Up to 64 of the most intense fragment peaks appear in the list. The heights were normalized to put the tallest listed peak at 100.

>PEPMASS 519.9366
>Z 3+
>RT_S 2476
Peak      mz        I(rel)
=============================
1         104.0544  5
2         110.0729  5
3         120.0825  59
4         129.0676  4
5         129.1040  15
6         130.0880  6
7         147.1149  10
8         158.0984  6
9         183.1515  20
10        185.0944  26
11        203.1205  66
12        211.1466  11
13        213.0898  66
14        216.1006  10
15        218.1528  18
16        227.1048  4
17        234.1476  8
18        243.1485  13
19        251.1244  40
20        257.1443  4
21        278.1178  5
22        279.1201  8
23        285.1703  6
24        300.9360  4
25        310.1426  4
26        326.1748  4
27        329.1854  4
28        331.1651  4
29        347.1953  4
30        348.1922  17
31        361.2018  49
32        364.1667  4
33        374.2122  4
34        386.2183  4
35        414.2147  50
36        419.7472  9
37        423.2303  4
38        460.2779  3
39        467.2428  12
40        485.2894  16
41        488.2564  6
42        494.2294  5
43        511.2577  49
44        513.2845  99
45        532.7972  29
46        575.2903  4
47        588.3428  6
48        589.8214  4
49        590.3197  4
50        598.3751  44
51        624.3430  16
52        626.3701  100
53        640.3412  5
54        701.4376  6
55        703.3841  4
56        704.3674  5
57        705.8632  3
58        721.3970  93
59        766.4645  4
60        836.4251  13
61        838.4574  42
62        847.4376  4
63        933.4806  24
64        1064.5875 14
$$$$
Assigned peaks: 104.0544 -> imm M, 110.0729 -> imm H, 120.0825 -> imm F, 129.1040 -> y1-18, 130.0880 -> y1-17, 147.1149 -> y1, 218.1528 -> y2, 251.1244 -> a2, 279.1201 -> b2, 329.1854 -> y3-18, 347.1953 -> y3, 419.7472 -> y7(2+), 460.2779 -> y4, 532.7972 -> y9(2+), 588.3428 -> y5, 589.8214 -> y10(2+), 590.3197 -> y10(2+) 13C, 640.3412 -> y11(2+), 705.8632 -> y12(2+), 1064.5875 -> y9
Hits: {"FMTNPEHIQIEAK": 0.99}
Mods: none
Chemical formula: C69H108N18O21S
Theoretical neutral mass: 1556.7657 Da
Mass error: +14.3 ppm
Stretches of unproven order: P5-E6, H7-I8
Likely co-fragmented peptide: RQEVLPDPIYNSK, charge 3, m/z 520.29; its peaks: 234.1476 -> y2, 285.1703 -> b2, 348.1922 -> y3, 414.2147 -> b3, 511.2577 -> y4, 513.2845 -> b4, 624.3430 -> y5, 626.3701 -> b5, 721.3970 -> y6, 836.4251 -> y7, 838.4574 -> b7, 933.4806 -> y8

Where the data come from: Experimental condition: material: bacterial cells; medium: meat simulation medium; time: exponential growth phase. Protease: trypsin. MS instrument: Q Exactive HF-X | fragmentation: HCD.